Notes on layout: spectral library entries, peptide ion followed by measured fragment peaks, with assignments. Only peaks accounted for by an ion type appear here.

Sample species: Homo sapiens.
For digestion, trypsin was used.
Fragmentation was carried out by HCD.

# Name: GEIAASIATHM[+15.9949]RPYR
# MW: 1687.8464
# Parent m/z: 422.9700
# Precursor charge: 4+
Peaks
(110.072,22.1) (H immonium); (136.077,20.5) (Y immonium); (159.078,76.2) (a2); (175.121,34.5) (y1); (187.073,57.2) (b2)
(416.553,22.7) (y10+++); (435.237,9.2) (y3); (456.746,18.1) (y7-CH4SO++); (488.748,26.6) (y7++); (492.267,66.9) (y8-CH4SO++)
(524.266,72.8) (y8++); (548.811,31.6) (y9-CH4SO++); (580.808,22.8) (y9++); (592.328,47.1) (y10-CH4SO++); (624.326,100.0) (y10++)
(627.844,68.6) (y11-CH4SO++); (659.843,68.6) (y11++); (663.361,40.1) (y12-CH4SO++); (695.357,30.9) (y12++); (695.863,34.9) (y12++ 13C)
Chance of being right: 90%

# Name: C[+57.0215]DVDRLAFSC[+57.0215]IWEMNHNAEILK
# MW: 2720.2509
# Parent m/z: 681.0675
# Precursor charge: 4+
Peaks
(102.055,14.7) (E immonium); (110.071,16.7) (H immonium); (120.081,100.0) (F immonium); (129.102,29.0) (y1-H2O); (130.086,23.3) (y1-NH3)
(133.043,52.9) (a1); (147.112,38.0) (y1); (159.091,44.5) (W immonium); (248.068,24.9) (a2); (260.196,29.2) (y2)
(276.063,31.7) (b2); (323.635,11.5) (b5++); (380.176,17.4) (b6++); (415.693,19.2) (b7++); (535.278,11.0) (y9++)
(599.799,14.2) (y10++); (676.815,13.8) (parent-NH3++++); (684.321,13.6) (y11-NH3++); (687.402,14.2) (y6); (692.835,59.3) (y11++)
(749.375,28.1) (y12++); (759.331,12.0) (b6); (813.346,18.1) (b7-NH3); (816.070,16.2) (y20+++); (816.404,31.2) (y20+++ 13C)
(824.467,13.6) (y7); (829.380,15.9) (y13++); (829.890,19.2) (y13++ 13C); (830.381,60.3) (b7); (854.412,15.1) (y21+++)
(872.905,24.9) (y14++); (873.406,29.4) (y14++ 13C); (938.509,16.7) (y8); (977.444,20.3) (b8); (1047.468,11.1) (b9-NH3)
(1064.481,17.9) (b9); (1069.540,13.1) (y9); (1198.580,17.7) (y10)
Chance of being right: 99%

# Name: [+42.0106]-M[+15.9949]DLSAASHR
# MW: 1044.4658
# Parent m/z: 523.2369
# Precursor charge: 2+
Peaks
(110.071,7.9) (H immonium); (143.081,1.6) (AA internal); (158.092,2.5) (y1-NH3); (162.058,7.9) (a1); (173.128,1.4) (LS-CO internal)
(175.119,22.1) (y1); (190.053,92.6) (b1); (201.123,13.1) (LS internal); (225.098,2.1) (SH internal); (229.118,3.5) (DL internal)
(241.081,11.5) (b2-CH4SO); (271.145,1.3) (y5++); (287.069,4.1) (b2-H2O); (295.151,4.7) (y2-NH3); (298.139,3.0) (DLS-H2O internal)
(305.079,59.7) (b2); (305.656,1.3) (y6-H2O++); (312.177,8.1) (y2); (314.661,2.1) (y6++); (316.150,4.1) (DLS internal)
(354.165,3.9) (b3-CH4SO); (371.203,1.9) (y7++); (382.183,3.7) (y3-NH3); (390.168,4.7) (a3); (399.209,11.4) (y3)
(418.163,4.0) (b3); (428.716,1.3) (y8++); (441.197,1.9) (b4-CH4SO); (453.220,2.5) (y4-NH3); (470.246,22.1) (y4)
(487.185,2.4) (b4-H2O); (491.240,4.2) (parent-CH4SO++); (541.283,33.7) (y5); (558.221,1.2) (b5-H2O); (610.305,4.3) (y6-H2O)
(611.286,6.2) (y6-NH3); (628.315,100.0) (y6); (723.389,2.1) (y7-H2O); (724.372,1.3) (y7-NH3); (741.399,22.0) (y7)
(838.416,4.2) (y8-H2O); (839.400,4.1) (y8-NH3); (856.426,54.3) (y8)
Chance of being right: 99%